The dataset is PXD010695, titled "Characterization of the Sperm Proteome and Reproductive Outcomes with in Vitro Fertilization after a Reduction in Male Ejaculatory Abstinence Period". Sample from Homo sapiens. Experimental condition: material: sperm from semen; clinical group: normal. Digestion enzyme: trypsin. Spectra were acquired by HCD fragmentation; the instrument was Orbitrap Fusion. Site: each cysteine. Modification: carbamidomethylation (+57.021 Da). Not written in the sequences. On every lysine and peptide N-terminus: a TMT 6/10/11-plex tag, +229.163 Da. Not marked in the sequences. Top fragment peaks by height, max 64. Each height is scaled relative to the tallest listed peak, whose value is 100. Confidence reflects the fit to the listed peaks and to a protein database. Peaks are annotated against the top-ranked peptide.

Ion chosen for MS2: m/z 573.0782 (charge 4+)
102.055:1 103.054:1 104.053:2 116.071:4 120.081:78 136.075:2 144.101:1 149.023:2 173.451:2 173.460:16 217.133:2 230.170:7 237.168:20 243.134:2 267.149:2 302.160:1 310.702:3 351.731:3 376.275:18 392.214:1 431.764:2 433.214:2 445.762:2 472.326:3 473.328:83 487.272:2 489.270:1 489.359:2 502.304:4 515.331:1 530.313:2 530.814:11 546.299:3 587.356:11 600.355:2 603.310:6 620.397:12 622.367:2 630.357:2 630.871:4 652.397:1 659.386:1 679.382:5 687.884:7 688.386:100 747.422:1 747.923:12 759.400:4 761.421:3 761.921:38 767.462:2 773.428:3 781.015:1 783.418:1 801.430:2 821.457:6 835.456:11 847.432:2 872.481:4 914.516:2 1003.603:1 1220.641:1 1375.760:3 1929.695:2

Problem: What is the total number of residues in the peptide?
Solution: 14 amino acid residues.

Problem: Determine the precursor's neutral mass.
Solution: The neutral mass is 2288.284 Da, from (m/z − 1.00728) × 4.

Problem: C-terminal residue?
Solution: Residue: lysine (K).

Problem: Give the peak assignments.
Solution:
ion	m/z
imm(M)	104.053
imm(F)	120.081
whole tag	230.170
y2^2	237.168
y3^2	310.702
b2^2	351.731
y1	376.275
b4^2	445.762
y2	473.328
b5^2	502.304
b6^2	530.814
b7^2	587.356
y3	620.397
b8^2	630.871
b9-H2O^2	679.382
b9^2	688.386
b10^2	761.921
y4	767.462
b11^2	835.456
b5	1003.603
b9	1375.760

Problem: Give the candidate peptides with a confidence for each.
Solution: KN[+0.9840]GMIGLSDFFFPK (99%)

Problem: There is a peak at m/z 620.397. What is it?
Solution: The annotation at m/z 620.397 is y3, which stands for the last 3 residues (FPK), charge 1+.

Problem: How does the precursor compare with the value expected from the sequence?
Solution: The calculated m/z comes out at 573.0785, for an error of -0.5 ppm.